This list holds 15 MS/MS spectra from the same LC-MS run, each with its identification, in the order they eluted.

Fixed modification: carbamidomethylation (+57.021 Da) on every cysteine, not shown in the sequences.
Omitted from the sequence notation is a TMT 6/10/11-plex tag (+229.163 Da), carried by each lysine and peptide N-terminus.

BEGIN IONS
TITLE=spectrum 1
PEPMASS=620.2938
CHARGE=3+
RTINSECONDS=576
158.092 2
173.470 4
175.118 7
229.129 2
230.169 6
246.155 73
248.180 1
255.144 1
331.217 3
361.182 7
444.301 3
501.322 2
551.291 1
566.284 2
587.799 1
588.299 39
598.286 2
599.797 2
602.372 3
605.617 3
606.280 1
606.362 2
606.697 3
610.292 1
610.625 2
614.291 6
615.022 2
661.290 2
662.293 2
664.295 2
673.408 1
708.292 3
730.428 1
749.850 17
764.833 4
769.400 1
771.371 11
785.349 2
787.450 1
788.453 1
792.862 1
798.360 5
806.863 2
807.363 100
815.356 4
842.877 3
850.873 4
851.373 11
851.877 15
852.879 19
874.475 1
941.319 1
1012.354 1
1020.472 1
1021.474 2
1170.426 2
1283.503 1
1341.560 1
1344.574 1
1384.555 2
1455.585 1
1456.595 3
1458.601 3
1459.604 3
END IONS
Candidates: {"TLGTAGGSSSQGGADDAR, carrying a sodium ion in place of a proton (+21.982 Da) at an undetermined site": 0.90}
Marked peaks: y1 at 175.118, y2 at 246.155, y3 at 361.182, y16²⁺ at 708.292, y17²⁺ at 764.833, b1 at 331.217, b2 at 444.301, b3 at 501.322, b4 at 602.372, b5 at 673.408, b6 at 730.428, b7 at 787.450, b8 at 874.475, y1-NH3 at 158.092, y2-NH3 at 229.129, precursor-H2O³⁺ at 614.291, tag ion at 230.169

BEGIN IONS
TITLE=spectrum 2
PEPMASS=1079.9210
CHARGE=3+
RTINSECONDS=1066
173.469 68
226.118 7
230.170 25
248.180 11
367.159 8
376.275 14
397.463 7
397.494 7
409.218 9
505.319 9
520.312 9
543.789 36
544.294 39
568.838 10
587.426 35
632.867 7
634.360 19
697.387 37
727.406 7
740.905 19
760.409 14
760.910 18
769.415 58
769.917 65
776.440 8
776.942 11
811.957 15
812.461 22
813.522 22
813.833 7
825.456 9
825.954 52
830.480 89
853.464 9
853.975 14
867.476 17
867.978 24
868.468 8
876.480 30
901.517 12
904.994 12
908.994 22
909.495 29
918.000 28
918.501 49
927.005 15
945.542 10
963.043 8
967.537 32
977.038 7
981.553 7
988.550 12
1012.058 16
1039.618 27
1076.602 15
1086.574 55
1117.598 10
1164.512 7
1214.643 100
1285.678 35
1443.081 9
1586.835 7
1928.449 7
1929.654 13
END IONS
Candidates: {"KPEPEPQESGITTVAPESAPVEEK with an M+1 precursor": 0.99}
Marked peaks: y1 at 376.275, y2 at 505.319, y3 at 634.360, y5 at 830.480, y6 at 901.517, y7 at 988.550, y8 at 1117.598, y9 at 1214.643, y10 at 1285.678, y13 at 1586.835, b1 at 587.426, b3 at 813.522, b5 at 1039.618, b5²⁺ at 520.312, b6²⁺ at 568.838, b7²⁺ at 632.867, b8²⁺ at 697.387, b9²⁺ at 740.905, b10²⁺ at 769.415, b11²⁺ at 825.954, b12²⁺ at 876.480, b13²⁺ at 927.005, b15²⁺ at 1012.058, b10-H2O²⁺ at 760.409, b12-H2O²⁺ at 867.476, b13-H2O²⁺ at 918.000, b14-H2O²⁺ at 967.537, int PQ at 226.118, tag ion at 230.170, b10-H2O²⁺+i at 760.910, b10²⁺+i at 769.917, b12-H2O²⁺+i at 867.978, b13-H2O²⁺+i at 918.501

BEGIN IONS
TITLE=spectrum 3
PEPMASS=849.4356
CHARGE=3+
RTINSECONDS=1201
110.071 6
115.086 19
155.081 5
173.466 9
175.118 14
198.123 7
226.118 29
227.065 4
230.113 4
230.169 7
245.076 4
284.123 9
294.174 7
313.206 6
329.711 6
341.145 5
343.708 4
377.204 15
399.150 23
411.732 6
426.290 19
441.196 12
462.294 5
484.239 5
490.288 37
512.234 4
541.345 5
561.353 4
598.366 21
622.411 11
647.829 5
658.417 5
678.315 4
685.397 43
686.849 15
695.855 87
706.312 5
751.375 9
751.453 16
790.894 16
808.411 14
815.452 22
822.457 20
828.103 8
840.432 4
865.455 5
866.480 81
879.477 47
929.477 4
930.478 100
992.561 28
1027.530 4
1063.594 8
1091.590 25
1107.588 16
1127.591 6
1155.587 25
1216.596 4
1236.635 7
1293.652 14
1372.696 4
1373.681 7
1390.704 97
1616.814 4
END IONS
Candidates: {"M[+15.9949]LPVEDPQPGEDLGHSGGPLVR with an M+1 precursor": 0.99}
Marked peaks: y1 at 175.118, y5 at 541.345, y6 at 598.366, y7 at 685.397, y8 at 822.457, y8²⁺ at 411.732, y9 at 879.477, y10 at 992.561, y11 at 1107.588, y12 at 1236.635, y13 at 1293.652, y14 at 1390.704, y14²⁺ at 695.855, y16²⁺ at 808.411, b1 at 377.204, b2 at 490.288, b5 at 815.452, b6 at 930.478, b7 at 1027.530, b8 at 1155.587, y14-H2O at 1372.696, y14-NH3 at 1373.681, y14-H2O²⁺ at 686.849, y15-NH3²⁺ at 751.375, b2-CH4SO at 426.290, b4-CH4SO at 622.411, b5-CH4SO at 751.453, b6-CH4SO at 866.480, b8-CH4SO at 1091.590, a2 at 462.294, a8 at 1127.591, int PG at 155.081, int PQ-CO at 198.123, int PQ at 226.118, int ED-H2O at 227.065, int ED at 245.076, int PGE at 284.123, int DPQ at 341.145, int PGED at 399.150, int PVED at 441.196, int PGEDL at 512.234, H immonium at 110.071, tag ion at 230.169

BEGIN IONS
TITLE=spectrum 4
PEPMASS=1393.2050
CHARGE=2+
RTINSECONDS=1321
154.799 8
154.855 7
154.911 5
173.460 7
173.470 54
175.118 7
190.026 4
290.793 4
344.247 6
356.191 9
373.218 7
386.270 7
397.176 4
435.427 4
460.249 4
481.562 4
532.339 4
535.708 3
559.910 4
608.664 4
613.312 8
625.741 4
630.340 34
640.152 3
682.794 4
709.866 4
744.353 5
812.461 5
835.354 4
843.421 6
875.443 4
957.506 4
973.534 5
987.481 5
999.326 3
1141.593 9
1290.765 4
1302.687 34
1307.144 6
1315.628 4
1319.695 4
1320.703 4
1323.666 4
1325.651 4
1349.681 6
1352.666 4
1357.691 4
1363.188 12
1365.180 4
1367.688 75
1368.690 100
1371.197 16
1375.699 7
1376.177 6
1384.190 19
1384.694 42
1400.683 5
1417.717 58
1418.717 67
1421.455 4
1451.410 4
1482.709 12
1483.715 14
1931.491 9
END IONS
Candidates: {"REDMVILTDDPENTNPITQPTR with an M+1 precursor": 0.90}
Marked peaks: y1 at 175.118, y3 at 373.218, y7 at 812.461, y10 at 1141.593, y12 at 1367.688, y13 at 1482.709, b1 at 386.270, b3 at 630.340, b6 at 973.534, b9 at 1302.687, b10 at 1417.717, y3-NH3 at 356.191, y12-H2O at 1349.681, b3-NH3 at 613.312, b4-NH3 at 744.353, b5-NH3 at 843.421, b10-NH3 at 1400.683, precursor-NH3²⁺ at 1384.190, y12+i at 1368.690, precursor-NH3²⁺+i at 1384.694, b10+i at 1418.717, y13+i at 1483.715

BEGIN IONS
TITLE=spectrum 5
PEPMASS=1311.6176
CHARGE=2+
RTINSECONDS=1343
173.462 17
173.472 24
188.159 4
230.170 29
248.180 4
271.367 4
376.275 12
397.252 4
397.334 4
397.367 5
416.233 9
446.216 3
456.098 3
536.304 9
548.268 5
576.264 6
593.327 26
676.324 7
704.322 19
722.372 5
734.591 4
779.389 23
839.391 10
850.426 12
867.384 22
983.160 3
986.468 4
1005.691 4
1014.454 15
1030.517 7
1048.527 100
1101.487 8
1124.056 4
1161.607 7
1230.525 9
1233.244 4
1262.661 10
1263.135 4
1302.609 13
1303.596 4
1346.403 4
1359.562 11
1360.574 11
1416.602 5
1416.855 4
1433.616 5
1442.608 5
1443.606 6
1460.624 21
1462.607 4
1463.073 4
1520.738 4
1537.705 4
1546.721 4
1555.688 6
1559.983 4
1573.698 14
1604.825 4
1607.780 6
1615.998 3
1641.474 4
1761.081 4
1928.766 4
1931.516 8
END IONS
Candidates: {"GECQYFSEETIPTAGEGCK with an M+1 precursor": 0.99}
Marked peaks: y1 at 376.275, y2 at 536.304, y3 at 593.327, y4 at 722.372, y5 at 779.389, y6 at 850.426, y8 at 1048.527, y9 at 1161.607, y10 at 1262.661, y12 at 1520.738, y13 at 1607.780, b2 at 416.233, b3 at 576.264, b4 at 704.322, b5 at 867.384, b6 at 1014.454, b7 at 1101.487, b8 at 1230.525, b9 at 1359.562, b10 at 1460.624, b11 at 1573.698, y8-H2O at 1030.517, b10-H2O at 1442.608, b11-H2O at 1555.688, a3 at 548.268, a4 at 676.324, a5 at 839.391, precursor-NH3²⁺ at 1302.609, tag ion at 230.170, b9+i at 1360.574, b10-H2O+i at 1443.606

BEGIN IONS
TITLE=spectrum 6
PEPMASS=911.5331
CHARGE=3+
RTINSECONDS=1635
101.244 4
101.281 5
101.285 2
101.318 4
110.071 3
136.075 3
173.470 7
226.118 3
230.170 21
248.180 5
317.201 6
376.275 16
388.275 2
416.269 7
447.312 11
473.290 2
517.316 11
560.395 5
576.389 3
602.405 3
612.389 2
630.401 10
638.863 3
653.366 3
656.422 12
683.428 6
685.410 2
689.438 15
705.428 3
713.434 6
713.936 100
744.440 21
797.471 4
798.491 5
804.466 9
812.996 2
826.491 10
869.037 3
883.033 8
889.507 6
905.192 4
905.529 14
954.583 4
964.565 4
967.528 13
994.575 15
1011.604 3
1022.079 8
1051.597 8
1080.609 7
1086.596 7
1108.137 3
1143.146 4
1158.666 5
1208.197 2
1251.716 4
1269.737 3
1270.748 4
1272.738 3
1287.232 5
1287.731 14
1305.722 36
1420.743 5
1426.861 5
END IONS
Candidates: {"SVTINPIKDPQLYDEIAK with an M+1 precursor": 0.99}
Marked peaks: y1 at 376.275, y2 at 447.312, y3 at 560.395, y4 at 689.438, y5 at 804.466, y6 at 967.528, y7 at 1080.609, y9 at 1305.722, y9²⁺ at 653.366, y10 at 1420.743, y11²⁺ at 889.507, y13²⁺ at 994.575, y14²⁺ at 1051.597, y15²⁺ at 1108.137, y16²⁺ at 1158.666, y17²⁺ at 1208.197, b1 at 317.201, b2 at 416.269, b3 at 517.316, b4 at 630.401, b5 at 744.440, b7 at 954.583, b8²⁺ at 656.422, b9 at 1426.861, b9²⁺ at 713.936, b11²⁺ at 826.491, b12²⁺ at 883.033, b13²⁺ at 964.565, b14²⁺ at 1022.079, b15²⁺ at 1086.596, b16²⁺ at 1143.146, b4-H2O at 612.389, b9-NH3²⁺ at 705.428, a2 at 388.275, a4 at 602.405, precursor-H2O³⁺ at 905.192, precursor-NH3³⁺ at 905.529, int PQ at 226.118, int KD at 473.290, int PIKD at 683.428, Y immonium at 136.075, tag ion at 230.170

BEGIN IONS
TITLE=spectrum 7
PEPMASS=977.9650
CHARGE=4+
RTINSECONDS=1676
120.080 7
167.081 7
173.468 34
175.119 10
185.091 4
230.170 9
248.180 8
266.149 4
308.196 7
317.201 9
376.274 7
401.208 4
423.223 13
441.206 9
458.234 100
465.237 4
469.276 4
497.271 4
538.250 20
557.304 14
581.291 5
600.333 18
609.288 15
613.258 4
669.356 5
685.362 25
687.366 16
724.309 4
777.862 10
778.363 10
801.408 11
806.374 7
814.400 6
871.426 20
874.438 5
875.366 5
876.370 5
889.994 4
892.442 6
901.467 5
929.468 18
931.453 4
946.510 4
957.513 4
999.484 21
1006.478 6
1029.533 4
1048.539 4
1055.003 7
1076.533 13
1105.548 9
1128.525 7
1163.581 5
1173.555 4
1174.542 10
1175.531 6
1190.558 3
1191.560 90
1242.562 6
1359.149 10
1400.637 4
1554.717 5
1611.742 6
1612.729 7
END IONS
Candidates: {"SPWSNQFDPPLDDAPSVGGVGPGGTNEGAGEGAVPGER with an M+2 precursor": 0.99}
Marked peaks: y1 at 175.119, y4 at 458.234, y5 at 557.304, y7 at 685.362, y8 at 814.400, y9 at 871.426, y11 at 999.484, y12 at 1128.525, y13 at 1242.562, y15 at 1400.637, y17 at 1554.717, y17²⁺ at 777.862, y18 at 1611.742, y18²⁺ at 806.374, b1 at 317.201, b3 at 600.333, b4 at 687.366, b5 at 801.408, b6 at 929.468, b7 at 1076.533, b8 at 1191.560, y4-NH3 at 441.206, b4-H2O at 669.356, b8-H2O at 1173.555, b8-NH3 at 1174.542, a6 at 901.467, a7 at 1048.539, int PS-H2O at 167.081, int PS at 185.091, int PPL at 308.196, int DPPL at 423.223, int PSVGGV at 497.271, int PPLDD at 538.250, int PPLDDA at 609.288, F immonium at 120.080, tag ion at 230.170, y17²⁺+i at 778.363

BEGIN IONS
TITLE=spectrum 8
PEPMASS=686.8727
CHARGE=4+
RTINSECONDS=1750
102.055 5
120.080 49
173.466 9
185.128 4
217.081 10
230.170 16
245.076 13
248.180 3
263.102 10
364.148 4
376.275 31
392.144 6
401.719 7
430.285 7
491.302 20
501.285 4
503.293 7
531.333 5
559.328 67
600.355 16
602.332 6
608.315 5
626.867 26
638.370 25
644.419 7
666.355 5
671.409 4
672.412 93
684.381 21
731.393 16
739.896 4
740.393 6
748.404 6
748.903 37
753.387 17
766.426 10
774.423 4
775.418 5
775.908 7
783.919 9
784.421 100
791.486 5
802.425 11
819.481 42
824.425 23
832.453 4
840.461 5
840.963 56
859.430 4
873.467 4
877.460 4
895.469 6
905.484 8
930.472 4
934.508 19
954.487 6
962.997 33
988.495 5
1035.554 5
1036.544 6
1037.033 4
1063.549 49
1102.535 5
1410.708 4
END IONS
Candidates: {"SLELFN[+0.9840]EIAEDKEQFDK with an M+1 precursor": 0.90}
Marked peaks: y1 at 376.275, y2 at 491.302, y3 at 638.370, y4 at 766.426, y5 at 895.469, y6²⁺ at 626.867, y7²⁺ at 684.381, y8²⁺ at 748.903, y9²⁺ at 784.421, y10²⁺ at 840.963, y11²⁺ at 905.484, y12²⁺ at 962.997, b2 at 430.285, b3 at 559.328, b4 at 672.412, b5 at 819.481, b6 at 934.508, b7 at 1063.549, y5-H2O at 877.460, y8-H2O²⁺ at 739.896, y8-NH3²⁺ at 740.393, y9-H2O²⁺ at 775.418, y9-NH3²⁺ at 775.908, y10-NH3²⁺ at 832.453, y12-NH3²⁺ at 954.487, a3 at 531.333, a4 at 644.419, a5 at 791.486, a7 at 1035.554, int IA at 185.128, int N[+0.9840]E-CO at 217.081, int N[+0.9840]E at 245.076, int FN[+0.9840] at 263.102, int FN[+0.9840]E at 392.144, int EDK at 602.332, E immonium at 102.055, F immonium at 120.080, tag ion at 230.170

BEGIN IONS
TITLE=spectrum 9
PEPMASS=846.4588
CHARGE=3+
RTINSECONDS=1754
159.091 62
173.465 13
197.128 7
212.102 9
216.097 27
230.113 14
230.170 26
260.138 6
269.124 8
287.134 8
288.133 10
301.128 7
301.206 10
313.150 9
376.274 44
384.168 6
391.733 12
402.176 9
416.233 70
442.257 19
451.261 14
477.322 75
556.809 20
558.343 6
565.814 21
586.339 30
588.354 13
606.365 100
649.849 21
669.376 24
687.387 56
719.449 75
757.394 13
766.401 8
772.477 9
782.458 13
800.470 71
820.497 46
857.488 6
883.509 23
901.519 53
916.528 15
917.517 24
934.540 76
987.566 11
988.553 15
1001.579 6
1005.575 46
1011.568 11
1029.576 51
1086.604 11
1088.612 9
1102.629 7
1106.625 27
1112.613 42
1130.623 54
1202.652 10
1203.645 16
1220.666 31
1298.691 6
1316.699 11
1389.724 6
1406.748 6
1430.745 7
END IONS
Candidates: {"AN[+0.9840]GLTLTQTWNTANTLETK with an M+1 precursor": 0.90}
Marked peaks: y1 at 376.274, y2 at 477.322, y3 at 606.365, y4 at 719.449, y5 at 820.497, y6 at 934.540, y7 at 1005.575, y8 at 1106.625, y9 at 1220.666, y10 at 1406.748, b1 at 301.206, b2 at 416.233, b4 at 586.339, b5 at 687.387, b6 at 800.470, b7 at 901.519, b8 at 1029.576, b9 at 1130.623, b10 at 1316.699, b11 at 1430.745, y3-H2O at 588.354, y6-H2O at 916.528, y6-NH3 at 917.517, y7-H2O at 987.566, y7-NH3 at 988.553, y8-H2O at 1088.612, y9-H2O at 1202.652, y9-NH3 at 1203.645, y10-NH3 at 1389.724, b5-H2O at 669.376, b6-H2O at 782.458, b7-H2O at 883.509, b8-H2O at 1011.568, b9-H2O at 1112.613, b10-H2O at 1298.691, a4 at 558.343, a6 at 772.477, a8 at 1001.579, a9 at 1102.629, int TQ-H2O at 212.102, int NT at 216.097, int TQ at 230.113, int TW-CO at 260.138, int NTA-H2O at 269.124, int NTA at 287.134, int TW at 288.133, int WN at 301.128, int TWN-H2O at 384.168, int TWN at 402.176, W immonium at 159.091, tag ion at 230.170

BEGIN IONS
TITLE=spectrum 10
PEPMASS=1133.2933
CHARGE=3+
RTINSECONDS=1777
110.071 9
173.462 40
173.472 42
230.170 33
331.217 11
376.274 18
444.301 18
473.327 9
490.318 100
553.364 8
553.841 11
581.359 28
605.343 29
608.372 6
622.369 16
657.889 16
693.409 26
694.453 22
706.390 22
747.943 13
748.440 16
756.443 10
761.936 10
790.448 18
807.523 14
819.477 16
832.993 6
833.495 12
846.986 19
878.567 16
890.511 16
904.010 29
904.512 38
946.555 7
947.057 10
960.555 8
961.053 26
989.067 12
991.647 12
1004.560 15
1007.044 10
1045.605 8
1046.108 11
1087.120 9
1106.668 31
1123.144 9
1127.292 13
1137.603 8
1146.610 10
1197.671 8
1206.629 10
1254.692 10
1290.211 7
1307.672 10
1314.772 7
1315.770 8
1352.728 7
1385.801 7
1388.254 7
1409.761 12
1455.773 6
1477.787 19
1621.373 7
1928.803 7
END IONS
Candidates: {"TIHILAIDHAAHGLNIGLTAMNALTN[+0.9840]NK with an M+1 precursor": 0.90}
Marked peaks: y1 at 376.274, y2 at 490.318, y3 at 605.343, y4 at 706.390, y5 at 819.477, y6 at 890.511, y7 at 1004.560, y9 at 1206.629, y10 at 1307.672, y12 at 1477.787, b1 at 331.217, b2 at 444.301, b3 at 581.359, b5 at 807.523, b6 at 878.567, b7 at 991.647, b8 at 1106.668, b8²⁺ at 553.841, b9²⁺ at 622.369, b10 at 1314.772, b10²⁺ at 657.889, b11 at 1385.801, b11²⁺ at 693.409, b12²⁺ at 761.936, b13²⁺ at 790.448, b14²⁺ at 846.986, b15²⁺ at 904.010, b16²⁺ at 960.555, b17²⁺ at 989.067, b18²⁺ at 1045.605, y20-NH3²⁺ at 1137.603, b19-H2O²⁺ at 1087.120, b20-NH3²⁺ at 1123.144, b25-NH3²⁺ at 1388.254, a3 at 553.364, precursor-NH3³⁺ at 1127.292, H immonium at 110.071, tag ion at 230.170, b15²⁺+i at 904.512, b16²⁺+i at 961.053, b18²⁺+i at 1046.108, b10+i at 1315.770

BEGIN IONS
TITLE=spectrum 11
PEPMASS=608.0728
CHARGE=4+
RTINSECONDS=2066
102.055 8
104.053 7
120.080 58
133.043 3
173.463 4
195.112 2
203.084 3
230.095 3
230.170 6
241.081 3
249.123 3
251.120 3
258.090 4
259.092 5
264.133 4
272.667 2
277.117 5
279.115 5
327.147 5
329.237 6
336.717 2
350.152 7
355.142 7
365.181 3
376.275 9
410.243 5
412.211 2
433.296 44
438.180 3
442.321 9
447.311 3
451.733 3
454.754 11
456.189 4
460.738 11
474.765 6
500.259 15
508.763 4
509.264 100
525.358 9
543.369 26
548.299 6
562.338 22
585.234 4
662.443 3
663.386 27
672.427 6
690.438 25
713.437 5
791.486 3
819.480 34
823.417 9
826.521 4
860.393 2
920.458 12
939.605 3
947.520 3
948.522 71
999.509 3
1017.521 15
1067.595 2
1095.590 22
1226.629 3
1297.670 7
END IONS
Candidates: {"VLTFEEFMAIPPCTEGK with an M+2 precursor": 0.99}
Marked peaks: y1 at 376.275, y2 at 433.296, y3 at 562.338, y4 at 663.386, y5 at 823.417, y5²⁺ at 412.211, y6²⁺ at 460.738, y7 at 1017.521, y7²⁺ at 509.264, b1 at 329.237, b2 at 442.321, b3 at 543.369, b4 at 690.438, b5 at 819.480, b6 at 948.522, b7 at 1095.590, b8 at 1226.629, b9 at 1297.670, y3-H2O²⁺ at 272.667, y6-H2O²⁺ at 451.733, y7-H2O at 999.509, y7-H2O²⁺ at 500.259, b3-H2O at 525.358, b4-H2O at 672.427, a4 at 662.443, a5 at 791.486, a7 at 1067.595, int PP at 195.112, int MA at 203.084, int PC-CO at 230.095, int EE-H2O at 241.081, int TF at 249.123, int FM-CO at 251.120, int PC at 258.090, int EE at 259.092, int FE at 277.117, int FM at 279.115, int FMA at 350.152, int PPC at 355.142, int PPCT at 456.189, int PPCTE at 585.234, E immonium at 102.055, M immonium at 104.053, F immonium at 120.080, C(cam) immonium at 133.043, tag ion at 230.170

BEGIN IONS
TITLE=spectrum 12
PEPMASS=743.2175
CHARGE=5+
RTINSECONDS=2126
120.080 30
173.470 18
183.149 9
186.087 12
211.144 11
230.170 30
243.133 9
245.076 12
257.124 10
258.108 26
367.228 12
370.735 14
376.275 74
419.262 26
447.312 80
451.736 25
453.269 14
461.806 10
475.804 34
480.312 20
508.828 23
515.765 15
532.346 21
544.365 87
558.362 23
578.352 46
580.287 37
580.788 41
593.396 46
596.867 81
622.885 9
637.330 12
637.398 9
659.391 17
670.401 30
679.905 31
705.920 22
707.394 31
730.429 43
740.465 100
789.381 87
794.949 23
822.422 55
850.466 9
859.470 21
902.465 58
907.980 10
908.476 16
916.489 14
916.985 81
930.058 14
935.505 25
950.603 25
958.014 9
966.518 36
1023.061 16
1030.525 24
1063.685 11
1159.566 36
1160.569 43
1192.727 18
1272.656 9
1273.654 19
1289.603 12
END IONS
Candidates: {"HLLFPLLEFAAGQLVDEETNEVKDPAK with an M+1 precursor": 0.98}
Marked peaks: y1 at 376.275, y2 at 447.312, y3 at 544.365, y4 at 659.391, y5²⁺ at 508.828, y6²⁺ at 558.362, y7²⁺ at 622.885, y8²⁺ at 679.905, y9²⁺ at 730.429, y10²⁺ at 794.949, y11²⁺ at 859.470, y12²⁺ at 916.985, y13²⁺ at 966.518, y14²⁺ at 1023.061, b1 at 367.228, b2 at 480.312, b3 at 593.396, b4 at 740.465, b4²⁺ at 370.735, b5²⁺ at 419.262, b6 at 950.603, b6²⁺ at 475.804, b7 at 1063.685, b7²⁺ at 532.346, b8 at 1192.727, b8²⁺ at 596.867, b9²⁺ at 670.401, b10²⁺ at 705.920, y11-H2O²⁺ at 850.466, y12-H2O²⁺ at 907.980, y12-NH3²⁺ at 908.476, int PL-CO at 183.149, int GQ at 186.087, int PL at 211.144, int LE at 243.133, int DE at 245.076, int AGQ at 257.124, int PLLE at 453.269, F immonium at 120.080, tag ion at 230.170

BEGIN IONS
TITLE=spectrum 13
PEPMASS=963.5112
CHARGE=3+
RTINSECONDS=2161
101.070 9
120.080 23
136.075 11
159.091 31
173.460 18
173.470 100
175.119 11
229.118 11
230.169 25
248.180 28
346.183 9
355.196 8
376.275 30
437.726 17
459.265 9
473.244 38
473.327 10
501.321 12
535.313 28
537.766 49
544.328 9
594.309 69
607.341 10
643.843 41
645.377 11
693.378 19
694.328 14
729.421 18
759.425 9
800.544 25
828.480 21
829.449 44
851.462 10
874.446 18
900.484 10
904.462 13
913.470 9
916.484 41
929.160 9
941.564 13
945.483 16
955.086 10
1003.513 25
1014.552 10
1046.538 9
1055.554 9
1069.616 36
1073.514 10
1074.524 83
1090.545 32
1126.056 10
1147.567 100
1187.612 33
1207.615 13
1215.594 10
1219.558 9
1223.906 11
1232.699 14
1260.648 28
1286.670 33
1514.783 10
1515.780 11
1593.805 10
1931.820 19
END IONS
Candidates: {"SNITNDAELVVEILGSSSPTTALGNR with an M+1 precursor": 0.99}
Marked peaks: y1 at 175.119, y3 at 346.183, y4 at 459.265, y8 at 829.449, y9 at 916.484, y10 at 1003.513, y11 at 1090.545, y12 at 1147.567, y13 at 1260.648, b3 at 544.328, b4 at 645.377, b5 at 759.425, b6 at 874.446, b7 at 945.483, b8 at 1074.524, b9 at 1187.612, b10 at 1286.670, b12 at 1514.783, y11-NH3 at 1073.514, tag ion at 230.169, b12+i at 1515.780

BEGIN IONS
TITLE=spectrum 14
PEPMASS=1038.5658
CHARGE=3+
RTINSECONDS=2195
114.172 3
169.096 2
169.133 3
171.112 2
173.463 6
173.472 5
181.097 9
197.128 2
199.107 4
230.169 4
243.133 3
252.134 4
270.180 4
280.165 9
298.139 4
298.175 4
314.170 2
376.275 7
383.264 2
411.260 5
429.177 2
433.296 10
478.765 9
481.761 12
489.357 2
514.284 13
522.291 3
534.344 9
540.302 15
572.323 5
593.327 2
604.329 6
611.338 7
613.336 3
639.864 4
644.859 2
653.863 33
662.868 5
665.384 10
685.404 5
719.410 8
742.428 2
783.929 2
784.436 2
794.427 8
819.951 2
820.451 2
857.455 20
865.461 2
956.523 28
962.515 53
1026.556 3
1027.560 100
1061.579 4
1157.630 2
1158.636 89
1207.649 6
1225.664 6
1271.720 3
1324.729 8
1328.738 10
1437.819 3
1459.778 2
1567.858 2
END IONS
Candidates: {"EGGVLGDVAPTVLEAM[+15.9949]GLPVPAEMTGK with an M+1 precursor": 0.90}
Marked peaks: y1 at 376.275, y2 at 433.296, y3 at 534.344, y4 at 665.384, y5 at 794.427, y6 at 865.461, y7 at 962.515, y7²⁺ at 481.761, y8 at 1061.579, y9 at 1158.636, y10 at 1271.720, y11 at 1328.738, b4 at 572.323, b5 at 685.404, b6 at 742.428, b7 at 857.455, b8 at 956.523, b9 at 1027.560, b11 at 1225.664, b12 at 1324.729, b13 at 1437.819, y8-H2O²⁺ at 522.291, b11-H2O at 1207.649, int AP at 169.096, int PV-CO at 169.133, int LG at 171.112, int PT-H2O at 181.097, int PV at 197.128, int PT at 199.107, int LE at 243.133, int GVL at 270.180, int PTV-H2O at 280.165, int PAE at 298.139, int PTV at 298.175, int LEA at 314.170, int PTVL at 411.260, int PAEM at 429.177, int PTVLE at 540.302, int PTVLEA at 611.338, tag ion at 230.169

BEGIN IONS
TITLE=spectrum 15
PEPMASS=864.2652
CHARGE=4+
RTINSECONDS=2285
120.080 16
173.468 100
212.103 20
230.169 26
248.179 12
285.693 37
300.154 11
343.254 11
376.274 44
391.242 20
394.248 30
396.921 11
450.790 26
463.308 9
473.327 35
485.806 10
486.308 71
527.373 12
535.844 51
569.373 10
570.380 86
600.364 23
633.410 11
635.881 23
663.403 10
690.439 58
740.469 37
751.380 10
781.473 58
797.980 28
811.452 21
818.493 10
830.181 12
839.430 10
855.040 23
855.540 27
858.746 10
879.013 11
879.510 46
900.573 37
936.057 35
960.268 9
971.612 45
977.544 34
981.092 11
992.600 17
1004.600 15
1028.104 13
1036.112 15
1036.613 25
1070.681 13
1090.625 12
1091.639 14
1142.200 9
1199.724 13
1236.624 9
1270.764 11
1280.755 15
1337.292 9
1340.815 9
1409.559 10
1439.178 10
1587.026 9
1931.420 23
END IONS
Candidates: {"LIAYPIAVEALSLIYN[+0.9840]KDLLPNPPK": 0.98}
Marked peaks: y1 at 376.274, y2 at 473.327, y3 at 570.380, y3²⁺ at 285.693, y5 at 781.473, y5²⁺ at 391.242, y9²⁺ at 740.469, y10²⁺ at 797.980, y11²⁺ at 879.510, y12²⁺ at 936.057, y13²⁺ at 992.600, y14²⁺ at 1036.112, b1 at 343.254, b3 at 527.373, b4 at 690.439, b6 at 900.573, b7 at 971.612, b8 at 1070.681, b9 at 1199.724, b10 at 1270.764, b19²⁺ at 1280.755, b20²⁺ at 1337.292, int PN at 212.103, int AVE at 300.154, int YN[+0.9840]KD at 751.380, tag ion at 230.169, y14²⁺+i at 1036.613

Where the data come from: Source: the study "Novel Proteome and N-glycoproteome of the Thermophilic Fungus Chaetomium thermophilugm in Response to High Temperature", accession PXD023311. Sampled organism(s): Thermochaetoides thermophila. Experimental condition: strain: CGMCC 3.17990; material: mycelium; medium: CCM medium; time: 3 days growth; temperature: 30, 50 and 55 °C mixed in one TMT set; fraction: 6. The protein sample was treated with trypsin for digestion. Tandem mass spectra were obtained on Q Exactive Plus by means of HCD fragmentation.